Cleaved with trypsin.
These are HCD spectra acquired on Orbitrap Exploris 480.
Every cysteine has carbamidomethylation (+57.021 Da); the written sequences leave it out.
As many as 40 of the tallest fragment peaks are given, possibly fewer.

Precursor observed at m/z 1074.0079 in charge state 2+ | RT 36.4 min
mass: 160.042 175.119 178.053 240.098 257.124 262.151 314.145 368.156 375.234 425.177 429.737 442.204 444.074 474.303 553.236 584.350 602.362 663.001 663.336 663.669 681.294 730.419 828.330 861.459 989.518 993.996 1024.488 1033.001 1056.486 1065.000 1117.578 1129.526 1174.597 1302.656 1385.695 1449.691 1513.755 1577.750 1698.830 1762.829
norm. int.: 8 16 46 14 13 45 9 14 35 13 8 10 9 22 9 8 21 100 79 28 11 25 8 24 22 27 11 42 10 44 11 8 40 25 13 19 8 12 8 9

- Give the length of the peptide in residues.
  18 residues in total.

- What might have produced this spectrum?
  QQQGQQM[+15.9949]QGQQMQQVISR, probability 99%

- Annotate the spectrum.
  175.119 -> y1, 240.098 -> b2-NH3, 257.124 -> b2, 262.151 -> y2, 314.145 -> int. QQG, 368.156 -> b3-NH3, 375.234 -> y3, 425.177 -> b4-NH3, 442.204 -> b4, 474.303 -> y4, 553.236 -> b5-NH3, 584.350 -> y5-H2O, 602.362 -> y5, 681.294 -> b6-NH3, 730.419 -> y6, 828.330 -> b7-NH3, 861.459 -> y7, 989.518 -> y8, 1065.000 -> parent-H2O 2+, 1117.578 -> y9, 1174.597 -> y10, 1302.656 -> y11, 1385.695 -> y12-CH4SO, 1449.691 -> y12, 1513.755 -> y13-CH4SO, 1577.750 -> y13, 1698.830 -> y15-CH4SO, 1762.829 -> y15

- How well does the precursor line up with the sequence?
  Theoretical m/z = 1074.0077, thus error = +0.2 ppm.

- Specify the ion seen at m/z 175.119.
  Assignment for m/z 175.119: y1, i.e. the last residue (R), charge 1+.